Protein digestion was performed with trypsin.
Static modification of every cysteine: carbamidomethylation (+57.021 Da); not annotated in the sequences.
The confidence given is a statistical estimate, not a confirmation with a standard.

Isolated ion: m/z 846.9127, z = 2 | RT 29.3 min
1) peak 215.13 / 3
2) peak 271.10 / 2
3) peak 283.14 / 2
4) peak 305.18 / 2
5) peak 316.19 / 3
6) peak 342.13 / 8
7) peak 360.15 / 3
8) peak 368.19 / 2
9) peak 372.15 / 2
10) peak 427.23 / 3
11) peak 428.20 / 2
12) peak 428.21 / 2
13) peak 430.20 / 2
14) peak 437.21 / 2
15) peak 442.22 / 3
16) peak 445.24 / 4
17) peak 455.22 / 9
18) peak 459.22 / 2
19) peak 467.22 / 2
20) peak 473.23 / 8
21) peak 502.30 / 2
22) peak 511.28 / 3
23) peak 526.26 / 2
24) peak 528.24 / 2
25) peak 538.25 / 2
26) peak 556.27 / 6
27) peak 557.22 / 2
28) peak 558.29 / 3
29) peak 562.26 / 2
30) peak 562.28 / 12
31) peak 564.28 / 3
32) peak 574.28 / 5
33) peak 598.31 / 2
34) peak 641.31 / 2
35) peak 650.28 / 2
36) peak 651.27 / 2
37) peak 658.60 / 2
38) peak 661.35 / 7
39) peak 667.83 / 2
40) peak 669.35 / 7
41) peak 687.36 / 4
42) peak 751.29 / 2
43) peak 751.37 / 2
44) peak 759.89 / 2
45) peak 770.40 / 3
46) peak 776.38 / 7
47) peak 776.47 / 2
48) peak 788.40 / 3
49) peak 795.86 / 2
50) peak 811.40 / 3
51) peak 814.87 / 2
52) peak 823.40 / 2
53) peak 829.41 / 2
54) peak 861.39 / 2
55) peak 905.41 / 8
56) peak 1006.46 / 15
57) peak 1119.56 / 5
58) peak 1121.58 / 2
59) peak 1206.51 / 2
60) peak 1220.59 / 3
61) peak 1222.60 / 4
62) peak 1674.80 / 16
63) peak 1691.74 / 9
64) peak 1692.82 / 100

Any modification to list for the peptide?
No modifications to list.

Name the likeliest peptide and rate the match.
{"ASGGSITLTEDVQEGTK": 0.99}

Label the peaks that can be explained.
305.18 y3, 562.28 y5, 661.35 y6, 776.38 y7, 905.41 y8, 1006.46 y9, 1119.56 y10, 1220.59 y11, 811.40 y16(2+), 360.15 b5, 473.23 b6, 574.28 b7, 687.36 b8, 788.40 b9, 342.13 b5-18, 455.22 b6-18, 556.27 b7-18, 669.35 b8-18, 770.40 b9-18, 1692.82 prec

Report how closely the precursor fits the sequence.
Expected m/z 846.9180; deviation -6.2 ppm.